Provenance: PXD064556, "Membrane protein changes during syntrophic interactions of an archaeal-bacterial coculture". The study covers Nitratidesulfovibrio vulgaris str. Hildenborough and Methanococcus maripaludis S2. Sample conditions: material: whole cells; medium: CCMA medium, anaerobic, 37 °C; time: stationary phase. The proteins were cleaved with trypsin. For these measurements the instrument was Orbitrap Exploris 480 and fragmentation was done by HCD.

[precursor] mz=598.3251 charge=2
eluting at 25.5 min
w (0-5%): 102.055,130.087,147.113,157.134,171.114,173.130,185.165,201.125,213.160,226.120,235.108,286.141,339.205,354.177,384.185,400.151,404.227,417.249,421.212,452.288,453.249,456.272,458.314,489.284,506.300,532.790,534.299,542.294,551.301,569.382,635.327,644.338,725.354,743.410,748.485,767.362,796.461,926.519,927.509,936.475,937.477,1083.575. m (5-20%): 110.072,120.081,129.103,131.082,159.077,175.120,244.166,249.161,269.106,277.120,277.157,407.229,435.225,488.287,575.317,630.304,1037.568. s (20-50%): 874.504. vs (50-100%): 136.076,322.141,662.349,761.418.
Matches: {"SAYLVSSALER": "secure, 99%"}
Matched intensity: 78% | Bond coverage: 8 of 10 | From protein: HicB-like antitoxin of toxin-antitoxin system domain-containing protein (DVU_0224, Q72FI9) | Position in protein: 116-126 | Precursor neutral mass: 1194.636 Da | Order not fixed by the main ion series: S1-A2, L9-E10
Fragment matches:
175.120  y1
417.249  y3
488.287  y4
575.317  y5
662.349  y6
761.418  y7
874.504  y8
1037.568  y9
159.077  b2
322.141  b3
435.225  b4
534.299  b5
644.338  y6-H2O
743.410  y7-H2O
131.082  a2
407.229  a4
506.300  a5
185.165  internal LV-CO
213.160  internal LV
235.108  internal AY
249.161  internal YL-CO
277.157  internal YL
102.055  immonium E
136.076  immonium Y